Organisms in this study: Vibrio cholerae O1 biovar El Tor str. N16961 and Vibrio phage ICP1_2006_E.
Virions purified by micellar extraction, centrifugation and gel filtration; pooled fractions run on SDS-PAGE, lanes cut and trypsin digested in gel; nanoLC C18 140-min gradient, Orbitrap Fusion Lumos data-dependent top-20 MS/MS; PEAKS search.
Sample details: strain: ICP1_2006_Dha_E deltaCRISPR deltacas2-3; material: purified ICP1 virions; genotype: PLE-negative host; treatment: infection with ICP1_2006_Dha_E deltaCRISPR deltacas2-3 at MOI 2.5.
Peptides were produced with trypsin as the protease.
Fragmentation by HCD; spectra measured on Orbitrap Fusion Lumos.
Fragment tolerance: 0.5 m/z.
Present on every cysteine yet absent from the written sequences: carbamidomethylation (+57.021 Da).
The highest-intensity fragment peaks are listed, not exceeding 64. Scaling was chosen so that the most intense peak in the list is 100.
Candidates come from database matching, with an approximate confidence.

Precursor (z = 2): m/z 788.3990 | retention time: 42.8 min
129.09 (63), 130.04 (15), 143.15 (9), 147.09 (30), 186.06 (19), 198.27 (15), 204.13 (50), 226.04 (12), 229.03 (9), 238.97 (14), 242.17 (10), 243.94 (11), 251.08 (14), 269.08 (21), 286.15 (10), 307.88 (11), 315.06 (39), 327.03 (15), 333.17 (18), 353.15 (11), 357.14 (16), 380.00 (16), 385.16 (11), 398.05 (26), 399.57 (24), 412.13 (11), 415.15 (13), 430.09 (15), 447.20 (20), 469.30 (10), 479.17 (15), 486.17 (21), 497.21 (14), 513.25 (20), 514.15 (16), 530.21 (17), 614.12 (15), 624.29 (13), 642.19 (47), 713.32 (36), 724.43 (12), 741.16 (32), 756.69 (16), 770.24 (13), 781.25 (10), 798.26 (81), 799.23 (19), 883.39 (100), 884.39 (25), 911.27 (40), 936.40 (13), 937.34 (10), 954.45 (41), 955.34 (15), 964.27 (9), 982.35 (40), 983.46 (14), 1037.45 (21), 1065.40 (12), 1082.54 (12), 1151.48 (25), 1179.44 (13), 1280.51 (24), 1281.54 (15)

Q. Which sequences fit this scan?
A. EREVQVGIAM(+15.99)NEGK (99%)

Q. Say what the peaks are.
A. 147.09: y1 | 204.13: y2 | 333.17: y3 | 447.20: y4 | 286.15: b2 | 415.15: b3 | 642.19: b5 | 741.16: b6 | 798.26: b7 | 911.27: b8 | 982.35: b9 | 129.09: y1-18 | 186.06: y2-18 | 315.06: y3-18 | 430.09: y4-17 | 269.08: b2-17 | 398.05: b3-17 | 497.21: b4-17 | 624.29: b5-18 | 781.25: b7-17 | 964.27: b9-18 | 486.17: a4 | 614.12: a5 | 713.32: a6 | 799.23: b7 iso1 | 983.46: b9 iso1

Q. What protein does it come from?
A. Elongation factor Ts (tsf, Q9KPV3, Vibrio cholerae), residues 191 to 204.

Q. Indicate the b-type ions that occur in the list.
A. b2, b3, b5, b6, b7, b8 and b9.

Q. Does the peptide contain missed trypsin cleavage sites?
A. After R2; 1 in total.

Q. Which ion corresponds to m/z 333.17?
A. For m/z 333.17, the assignment is y3: the last 3 residues (EGK), charge 1+.